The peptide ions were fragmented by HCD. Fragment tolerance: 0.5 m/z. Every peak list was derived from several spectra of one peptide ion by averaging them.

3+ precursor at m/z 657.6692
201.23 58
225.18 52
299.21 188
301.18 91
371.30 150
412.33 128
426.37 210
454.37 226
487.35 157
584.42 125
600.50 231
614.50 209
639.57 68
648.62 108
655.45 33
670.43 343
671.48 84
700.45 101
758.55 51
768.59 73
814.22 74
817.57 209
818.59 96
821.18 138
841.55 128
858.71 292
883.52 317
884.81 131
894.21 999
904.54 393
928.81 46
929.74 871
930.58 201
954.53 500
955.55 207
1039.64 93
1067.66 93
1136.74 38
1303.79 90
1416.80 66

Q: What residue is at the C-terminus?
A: The residue is lysine (K).

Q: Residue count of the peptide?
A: The peptide has 19 residues.

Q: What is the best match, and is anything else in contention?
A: LAASGRPDDALSFADLHSK - 0.99

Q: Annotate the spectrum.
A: 371.30 = y3; 670.43 = y6; 671.48 = y6 13C; 768.59 = b8; 817.57 = y7; 818.59 = y7 13C; 858.71 = y16(2+); 883.52 = b9; 894.21 = y17(2+); 904.54 = y8; 929.74 = y18(2+); 954.53 = b10; 955.55 = b10 13C; 1039.64 = a11; 1067.66 = b11; 1136.74 = b12-H2O

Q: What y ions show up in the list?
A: y3, y6, y7, y8, y16, y17 and y18.

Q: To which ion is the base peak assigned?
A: That's y17(2+) at m/z 894.21, in other words the last 17 residues (ASGRPDDALSFADLHSK), charge 2+.

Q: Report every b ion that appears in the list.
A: b8, b9, b10 and b11.